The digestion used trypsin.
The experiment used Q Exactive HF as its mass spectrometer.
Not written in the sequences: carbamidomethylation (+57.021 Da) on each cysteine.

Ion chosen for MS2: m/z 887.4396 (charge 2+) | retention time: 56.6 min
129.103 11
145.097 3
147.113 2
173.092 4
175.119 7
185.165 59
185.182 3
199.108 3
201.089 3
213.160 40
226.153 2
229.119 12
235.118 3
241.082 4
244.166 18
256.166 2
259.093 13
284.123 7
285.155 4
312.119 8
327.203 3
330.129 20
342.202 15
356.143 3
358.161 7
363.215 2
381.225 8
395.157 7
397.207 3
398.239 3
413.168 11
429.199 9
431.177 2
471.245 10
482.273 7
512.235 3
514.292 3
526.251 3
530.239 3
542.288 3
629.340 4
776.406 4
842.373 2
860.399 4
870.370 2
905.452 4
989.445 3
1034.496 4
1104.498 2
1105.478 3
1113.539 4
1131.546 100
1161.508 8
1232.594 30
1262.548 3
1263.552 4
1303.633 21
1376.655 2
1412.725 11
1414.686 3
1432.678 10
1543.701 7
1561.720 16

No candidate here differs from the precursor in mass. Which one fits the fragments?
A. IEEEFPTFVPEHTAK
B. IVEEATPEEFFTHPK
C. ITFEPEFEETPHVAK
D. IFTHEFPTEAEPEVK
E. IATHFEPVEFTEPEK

It is B, IVEEATPEEFFTHPK. Number of matched b and y ions: 1 for A, 17 for B, 1 for C, 1 for D and 1 for E.

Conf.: 99%
Fragment matches: 129.10 -> y1-H2O; 145.10 -> internal-AT-CO; 147.11 -> y1; 173.09 -> internal-AT; 185.17 -> a2; 199.11 -> internal-TP; 201.09 -> internal-EA; 213.16 -> b2; 229.12 -> internal-VE; 235.12 -> internal-HP; 241.08 -> internal-EE-H2O; 244.17 -> y2; 259.09 -> internal-EE; 312.12 -> internal-EEA-H2O; 330.13 -> internal-EEA; 342.20 -> b3; 356.14 -> internal-PEE; 358.16 -> internal-VEE; 363.22 -> y3-H2O; 381.23 -> y3; 429.20 -> internal-VEEA; 431.18 -> internal-EEAT; 471.25 -> b4; 482.27 -> y4; 542.29 -> b5; 629.34 -> y5; 776.41 -> y6; 905.45 -> y7; 1034.50 -> y8; 1113.54 -> y9-H2O; 1131.55 -> y9; 1232.59 -> y10; 1303.63 -> y11; 1432.68 -> y12; 1543.70 -> y13-H2O; 1561.72 -> y13